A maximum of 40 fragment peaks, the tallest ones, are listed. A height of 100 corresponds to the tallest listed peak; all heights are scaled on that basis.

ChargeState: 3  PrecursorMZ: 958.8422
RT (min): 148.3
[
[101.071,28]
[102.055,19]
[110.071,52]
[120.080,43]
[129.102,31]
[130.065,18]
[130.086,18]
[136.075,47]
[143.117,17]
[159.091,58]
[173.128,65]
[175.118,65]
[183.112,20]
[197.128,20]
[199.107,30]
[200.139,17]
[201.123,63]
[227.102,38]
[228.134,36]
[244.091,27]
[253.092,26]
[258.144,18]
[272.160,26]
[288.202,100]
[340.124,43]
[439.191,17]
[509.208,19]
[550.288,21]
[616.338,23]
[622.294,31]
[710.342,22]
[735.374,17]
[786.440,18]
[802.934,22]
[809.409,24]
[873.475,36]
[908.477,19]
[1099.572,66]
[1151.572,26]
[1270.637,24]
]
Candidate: TVAVSHDVVDQILNLGNPESGIVNDLR 0.90
Elemental formula: C123H204N36O43; Mass error: +5.7 ppm; Share of listed intensity explained: 76%; Protein match: MICOS complex subunit MIC19 (Bma-chch-3, A0A4E9FJ63); Neutral mass: 2873.505 Da
Marked peaks:
  101.071 imm. Q
  102.055 imm. E
  110.071 imm. H
  173.128 a2
  175.118 y1
  183.112 b2-H2O
  199.107 internal-PE-CO
  200.139 internal-LN-CO
  201.123 b2
  227.102 internal-PE
  228.134 internal-LN
  244.091 internal-DQ
  253.092 internal-HD
  258.144 internal-AVS
  272.160 b3
  288.202 y2
  340.124 internal-SHD
  439.191 internal-VSHD
  550.288 y10²⁺
  616.338 y5
  710.342 b7
  786.440 y7
  802.934 b15²⁺
  809.409 b8
  873.475 y8
  908.477 b9
  1099.572 y10
  1151.572 b11
  1270.637 y12

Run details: Material from Brugia malayi was analysed. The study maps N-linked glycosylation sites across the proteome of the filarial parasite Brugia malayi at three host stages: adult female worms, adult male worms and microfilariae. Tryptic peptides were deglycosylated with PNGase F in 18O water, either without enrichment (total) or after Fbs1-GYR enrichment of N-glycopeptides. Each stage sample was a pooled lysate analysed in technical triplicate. Experimental condition: material: microfilariae; time: microfilariae; treatment: PNGase F deglycosylation in 18O water; extract: total tryptic peptides (no enrichment). Digestion protease: trypsin. Fragmentation: HCD; instrument: Q Exactive.